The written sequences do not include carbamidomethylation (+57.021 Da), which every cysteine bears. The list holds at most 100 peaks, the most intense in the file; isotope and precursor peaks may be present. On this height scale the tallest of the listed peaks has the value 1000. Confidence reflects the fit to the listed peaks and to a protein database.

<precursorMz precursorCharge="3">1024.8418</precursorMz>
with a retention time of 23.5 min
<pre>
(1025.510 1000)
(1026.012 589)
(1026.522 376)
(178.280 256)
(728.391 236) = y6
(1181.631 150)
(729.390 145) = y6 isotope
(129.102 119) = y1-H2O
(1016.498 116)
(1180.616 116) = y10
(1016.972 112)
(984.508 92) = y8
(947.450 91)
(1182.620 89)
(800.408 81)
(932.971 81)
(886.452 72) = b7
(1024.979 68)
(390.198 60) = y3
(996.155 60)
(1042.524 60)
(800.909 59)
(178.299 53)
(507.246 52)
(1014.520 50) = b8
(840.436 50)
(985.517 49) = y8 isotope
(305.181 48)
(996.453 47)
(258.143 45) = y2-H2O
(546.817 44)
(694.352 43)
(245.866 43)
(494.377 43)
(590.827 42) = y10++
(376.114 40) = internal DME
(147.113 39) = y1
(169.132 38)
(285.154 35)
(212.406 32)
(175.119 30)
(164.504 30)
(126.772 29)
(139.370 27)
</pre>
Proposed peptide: QIIRDMEKLDEMEFNPVQQPQLNEK
Confidence: 90%
Modified residues: none | Formula: C132H214N36O44S2 | Calculated mass: 3071.5056 Da | Precursor mass error: -0.7 ppm | Share of listed intensity explained: 22% | Cleavages seen: 7 of 24 | Protein's organism: Mus musculus | Observed mass: 3071.504 Da

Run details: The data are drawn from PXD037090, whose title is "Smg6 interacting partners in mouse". Sample source (organism): Mus musculus. The study asks how the NMD endonuclease SMG6 acts in male germ cells and whether it links to the chromatoid body and the piRNA pathway. Testis lysates from adult mice were immunoprecipitated with anti-SMG6, anti-SMG7 or rabbit IgG control, and the bound proteins were identified by mass spectrometry. Conditions of this sample: material: chromatoid body from testis; genotype: control (Smg6 floxed, Ngn3-Cre negative); extract: DDX4 immunoprecipitation (chromatoid body isolation). Proteins were subjected to digestion with trypsin. Fragmentation: HCD; instrument: LTQ Orbitrap Elite.